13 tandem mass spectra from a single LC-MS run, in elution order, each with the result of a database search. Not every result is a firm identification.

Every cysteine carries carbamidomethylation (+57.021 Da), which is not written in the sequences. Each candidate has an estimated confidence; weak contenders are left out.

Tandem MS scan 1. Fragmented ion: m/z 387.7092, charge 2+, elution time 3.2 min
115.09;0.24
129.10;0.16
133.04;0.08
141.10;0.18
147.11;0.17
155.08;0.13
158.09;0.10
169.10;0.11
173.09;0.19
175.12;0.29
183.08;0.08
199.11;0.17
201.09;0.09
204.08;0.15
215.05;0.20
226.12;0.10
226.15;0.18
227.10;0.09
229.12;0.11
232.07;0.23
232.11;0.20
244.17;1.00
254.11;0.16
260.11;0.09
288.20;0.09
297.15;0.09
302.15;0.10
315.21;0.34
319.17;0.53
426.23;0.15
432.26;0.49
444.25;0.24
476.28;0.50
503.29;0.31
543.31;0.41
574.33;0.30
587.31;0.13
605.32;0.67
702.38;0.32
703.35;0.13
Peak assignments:
175.12,y1+ +R
319.17,y3+ +GS
432.26,y4+ +L
503.29,y5+ +A
574.33,y6+ +A
201.09,b2+ +EA
158.09,y1-NH3+
302.15,y3-NH3+
183.08,b2-H2O+
254.11,b3-H2O+
173.09,a2+
Interpretation: EAAALGSR, fairly high, 95%

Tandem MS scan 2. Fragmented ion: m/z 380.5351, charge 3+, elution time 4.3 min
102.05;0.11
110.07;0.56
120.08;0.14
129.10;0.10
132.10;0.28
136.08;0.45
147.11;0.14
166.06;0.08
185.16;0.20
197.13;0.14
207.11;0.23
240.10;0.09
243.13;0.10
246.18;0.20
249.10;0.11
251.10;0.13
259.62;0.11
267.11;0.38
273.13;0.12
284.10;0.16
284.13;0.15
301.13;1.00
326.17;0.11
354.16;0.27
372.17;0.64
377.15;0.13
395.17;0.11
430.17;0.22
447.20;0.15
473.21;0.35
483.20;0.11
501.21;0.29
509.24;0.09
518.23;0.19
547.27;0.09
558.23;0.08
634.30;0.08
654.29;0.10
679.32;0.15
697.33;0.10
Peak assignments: nothing assigned
Interpretation: unassigned

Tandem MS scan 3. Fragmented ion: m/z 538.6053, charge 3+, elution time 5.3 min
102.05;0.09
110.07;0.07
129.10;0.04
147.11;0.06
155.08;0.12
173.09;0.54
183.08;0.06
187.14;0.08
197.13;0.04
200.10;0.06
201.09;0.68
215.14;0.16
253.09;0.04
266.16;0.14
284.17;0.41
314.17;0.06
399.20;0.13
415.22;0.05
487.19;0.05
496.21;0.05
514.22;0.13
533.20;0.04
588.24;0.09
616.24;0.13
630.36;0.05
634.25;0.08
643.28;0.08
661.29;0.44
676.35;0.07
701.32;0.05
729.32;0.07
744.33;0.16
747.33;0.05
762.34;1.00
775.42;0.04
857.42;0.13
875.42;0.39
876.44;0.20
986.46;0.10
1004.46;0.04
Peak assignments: nothing assigned
Interpretation: no peptide assigned

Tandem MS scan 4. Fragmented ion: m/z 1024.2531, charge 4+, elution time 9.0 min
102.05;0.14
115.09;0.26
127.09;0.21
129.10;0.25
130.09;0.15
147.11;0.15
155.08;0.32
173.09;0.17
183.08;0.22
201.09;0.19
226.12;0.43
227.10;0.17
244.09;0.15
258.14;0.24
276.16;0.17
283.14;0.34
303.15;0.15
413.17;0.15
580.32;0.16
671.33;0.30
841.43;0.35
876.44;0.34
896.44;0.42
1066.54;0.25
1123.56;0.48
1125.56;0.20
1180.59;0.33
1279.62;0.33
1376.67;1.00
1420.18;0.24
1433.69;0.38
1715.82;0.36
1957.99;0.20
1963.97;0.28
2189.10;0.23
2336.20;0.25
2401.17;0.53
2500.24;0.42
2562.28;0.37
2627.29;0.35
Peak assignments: nothing assigned
Interpretation: unidentified

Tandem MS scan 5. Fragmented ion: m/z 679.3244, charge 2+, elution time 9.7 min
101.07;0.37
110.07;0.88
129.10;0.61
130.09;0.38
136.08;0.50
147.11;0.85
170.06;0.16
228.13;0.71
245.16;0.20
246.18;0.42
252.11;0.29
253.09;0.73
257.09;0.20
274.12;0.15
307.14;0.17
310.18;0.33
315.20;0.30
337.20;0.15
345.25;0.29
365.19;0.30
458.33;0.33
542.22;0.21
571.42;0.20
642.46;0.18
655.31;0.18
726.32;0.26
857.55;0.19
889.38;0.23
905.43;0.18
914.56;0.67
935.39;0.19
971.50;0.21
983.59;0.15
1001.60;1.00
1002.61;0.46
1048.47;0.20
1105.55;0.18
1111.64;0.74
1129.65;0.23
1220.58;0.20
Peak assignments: nothing assigned
Interpretation: no reliable match

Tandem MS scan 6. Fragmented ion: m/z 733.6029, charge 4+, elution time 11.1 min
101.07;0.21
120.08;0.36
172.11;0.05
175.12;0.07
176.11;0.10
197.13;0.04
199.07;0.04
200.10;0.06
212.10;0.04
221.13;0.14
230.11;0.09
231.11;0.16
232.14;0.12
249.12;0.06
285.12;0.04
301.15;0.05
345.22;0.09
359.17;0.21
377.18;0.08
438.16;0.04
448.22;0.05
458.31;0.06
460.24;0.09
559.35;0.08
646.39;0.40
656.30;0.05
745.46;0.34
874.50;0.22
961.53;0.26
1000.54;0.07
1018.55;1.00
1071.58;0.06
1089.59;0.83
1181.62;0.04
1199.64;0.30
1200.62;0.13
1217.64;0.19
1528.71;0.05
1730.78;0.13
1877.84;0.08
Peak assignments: nothing assigned
Interpretation: none found

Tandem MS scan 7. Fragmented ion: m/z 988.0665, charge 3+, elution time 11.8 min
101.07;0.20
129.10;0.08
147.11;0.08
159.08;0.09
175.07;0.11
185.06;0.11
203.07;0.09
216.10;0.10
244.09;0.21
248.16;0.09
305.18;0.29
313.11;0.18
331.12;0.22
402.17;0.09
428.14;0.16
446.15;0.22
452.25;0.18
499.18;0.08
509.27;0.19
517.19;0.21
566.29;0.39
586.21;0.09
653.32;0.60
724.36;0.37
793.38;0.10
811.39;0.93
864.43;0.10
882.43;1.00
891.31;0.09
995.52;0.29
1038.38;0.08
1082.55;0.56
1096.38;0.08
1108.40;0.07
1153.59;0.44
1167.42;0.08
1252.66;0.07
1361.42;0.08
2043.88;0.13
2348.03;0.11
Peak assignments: nothing assigned
Interpretation: unassigned

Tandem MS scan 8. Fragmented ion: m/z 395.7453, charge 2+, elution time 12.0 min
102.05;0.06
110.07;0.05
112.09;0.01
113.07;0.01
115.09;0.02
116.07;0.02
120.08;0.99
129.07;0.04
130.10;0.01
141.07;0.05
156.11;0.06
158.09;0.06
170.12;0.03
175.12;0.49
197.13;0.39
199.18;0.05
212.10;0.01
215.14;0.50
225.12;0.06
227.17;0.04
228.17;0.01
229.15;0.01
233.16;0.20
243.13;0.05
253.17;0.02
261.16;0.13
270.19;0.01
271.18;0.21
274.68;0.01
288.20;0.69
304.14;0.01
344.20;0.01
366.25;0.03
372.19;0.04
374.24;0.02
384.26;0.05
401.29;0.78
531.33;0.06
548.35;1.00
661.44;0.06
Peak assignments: nothing assigned
Interpretation: not identified

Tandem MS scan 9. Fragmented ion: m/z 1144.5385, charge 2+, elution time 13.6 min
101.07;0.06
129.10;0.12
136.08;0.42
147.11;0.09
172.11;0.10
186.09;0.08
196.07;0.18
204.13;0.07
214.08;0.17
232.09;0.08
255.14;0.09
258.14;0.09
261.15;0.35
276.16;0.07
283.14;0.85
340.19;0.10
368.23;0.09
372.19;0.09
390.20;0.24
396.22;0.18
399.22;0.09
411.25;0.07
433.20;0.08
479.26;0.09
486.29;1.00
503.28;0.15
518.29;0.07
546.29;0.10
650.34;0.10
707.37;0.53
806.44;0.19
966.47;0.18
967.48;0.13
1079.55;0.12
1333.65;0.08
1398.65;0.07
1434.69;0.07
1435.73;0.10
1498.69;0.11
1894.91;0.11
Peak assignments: nothing assigned
Interpretation: unknown

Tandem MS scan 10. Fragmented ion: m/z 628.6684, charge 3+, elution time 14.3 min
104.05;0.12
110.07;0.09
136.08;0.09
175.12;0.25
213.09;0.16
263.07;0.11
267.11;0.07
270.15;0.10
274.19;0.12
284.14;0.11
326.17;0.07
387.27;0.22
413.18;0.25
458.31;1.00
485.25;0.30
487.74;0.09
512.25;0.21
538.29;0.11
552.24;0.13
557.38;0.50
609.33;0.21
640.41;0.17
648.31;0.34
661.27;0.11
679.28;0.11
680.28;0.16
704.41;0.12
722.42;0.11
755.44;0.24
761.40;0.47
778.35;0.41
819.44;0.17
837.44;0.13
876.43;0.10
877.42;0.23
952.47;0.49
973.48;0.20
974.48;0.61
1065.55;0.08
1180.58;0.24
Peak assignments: nothing assigned
Interpretation: no reliable match
A peptide near this m/z would explain some peaks: EHPWEVMPDLYFYR [z=3] - y1+ 175.12, b2+ 267.11, y3+ 485.25, y4+ 648.31, b5+ 679.28, y5+ 761.40, b6+ 778.35, y6+ 876.43, y7+ 973.48

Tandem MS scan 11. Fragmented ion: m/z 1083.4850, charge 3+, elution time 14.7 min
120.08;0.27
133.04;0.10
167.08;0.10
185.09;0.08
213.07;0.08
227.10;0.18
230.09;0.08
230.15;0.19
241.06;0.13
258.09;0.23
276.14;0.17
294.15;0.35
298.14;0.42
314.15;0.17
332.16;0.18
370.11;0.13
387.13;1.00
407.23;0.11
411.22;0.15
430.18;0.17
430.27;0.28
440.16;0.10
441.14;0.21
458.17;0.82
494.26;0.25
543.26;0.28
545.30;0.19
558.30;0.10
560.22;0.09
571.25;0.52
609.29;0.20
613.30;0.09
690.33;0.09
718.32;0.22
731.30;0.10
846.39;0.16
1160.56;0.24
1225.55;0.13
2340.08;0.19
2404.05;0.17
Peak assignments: nothing assigned
Interpretation: unassigned

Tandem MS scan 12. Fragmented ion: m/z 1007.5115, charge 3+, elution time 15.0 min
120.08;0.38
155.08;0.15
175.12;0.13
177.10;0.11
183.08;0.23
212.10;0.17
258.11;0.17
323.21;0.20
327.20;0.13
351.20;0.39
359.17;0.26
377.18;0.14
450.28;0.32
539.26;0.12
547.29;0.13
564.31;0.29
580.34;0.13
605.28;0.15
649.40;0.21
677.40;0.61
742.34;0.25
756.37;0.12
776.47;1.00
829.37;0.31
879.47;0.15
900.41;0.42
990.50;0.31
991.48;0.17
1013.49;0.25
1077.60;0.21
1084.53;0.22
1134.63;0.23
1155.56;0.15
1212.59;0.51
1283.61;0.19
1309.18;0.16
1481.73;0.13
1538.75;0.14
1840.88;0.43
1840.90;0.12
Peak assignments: nothing assigned
Interpretation: none found

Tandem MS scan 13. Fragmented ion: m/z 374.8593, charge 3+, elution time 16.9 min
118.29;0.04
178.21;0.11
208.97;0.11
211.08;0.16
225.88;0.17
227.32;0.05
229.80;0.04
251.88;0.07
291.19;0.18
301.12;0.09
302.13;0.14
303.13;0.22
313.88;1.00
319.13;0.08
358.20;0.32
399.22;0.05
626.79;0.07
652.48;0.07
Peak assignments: nothing assigned
Interpretation: no peptide assigned

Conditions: The protein sample was treated with trypsin for digestion. Spectra from Orbitrap Fusion Lumos.